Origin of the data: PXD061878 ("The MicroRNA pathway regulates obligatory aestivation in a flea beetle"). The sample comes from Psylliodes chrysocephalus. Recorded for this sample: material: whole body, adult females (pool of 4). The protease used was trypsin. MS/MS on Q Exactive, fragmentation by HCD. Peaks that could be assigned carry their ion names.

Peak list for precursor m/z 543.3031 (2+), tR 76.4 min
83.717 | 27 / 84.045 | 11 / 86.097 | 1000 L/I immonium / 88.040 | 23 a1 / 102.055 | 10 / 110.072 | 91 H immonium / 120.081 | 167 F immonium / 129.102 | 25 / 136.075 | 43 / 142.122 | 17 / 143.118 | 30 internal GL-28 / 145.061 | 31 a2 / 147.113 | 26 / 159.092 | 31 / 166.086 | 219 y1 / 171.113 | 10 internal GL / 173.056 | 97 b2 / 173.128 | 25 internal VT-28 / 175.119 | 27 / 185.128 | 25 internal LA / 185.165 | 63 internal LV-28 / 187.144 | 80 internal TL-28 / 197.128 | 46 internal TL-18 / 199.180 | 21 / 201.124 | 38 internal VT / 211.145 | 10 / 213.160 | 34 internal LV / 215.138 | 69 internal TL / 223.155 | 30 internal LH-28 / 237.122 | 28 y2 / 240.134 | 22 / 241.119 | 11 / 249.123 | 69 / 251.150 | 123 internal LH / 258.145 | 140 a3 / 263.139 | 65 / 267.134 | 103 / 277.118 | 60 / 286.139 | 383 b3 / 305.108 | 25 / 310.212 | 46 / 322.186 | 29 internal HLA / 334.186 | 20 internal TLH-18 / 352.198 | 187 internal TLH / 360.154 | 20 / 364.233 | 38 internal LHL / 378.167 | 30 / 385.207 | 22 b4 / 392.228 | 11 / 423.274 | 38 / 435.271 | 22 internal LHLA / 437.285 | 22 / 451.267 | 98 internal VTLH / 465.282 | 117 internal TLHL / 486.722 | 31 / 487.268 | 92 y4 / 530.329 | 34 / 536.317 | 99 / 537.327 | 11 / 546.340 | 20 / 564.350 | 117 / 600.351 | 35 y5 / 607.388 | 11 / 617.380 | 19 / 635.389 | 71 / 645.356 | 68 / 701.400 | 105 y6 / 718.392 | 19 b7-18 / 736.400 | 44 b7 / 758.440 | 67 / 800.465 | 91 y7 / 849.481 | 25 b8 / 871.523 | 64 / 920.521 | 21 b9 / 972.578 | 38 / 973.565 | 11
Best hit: DGLVTLHLAF
Chance of being right: 99%
Taxon: Psylliodes chrysocephalus
Peptide ends: one end was not made by the enzyme
Residues whose order the peaks leave open: D1-G2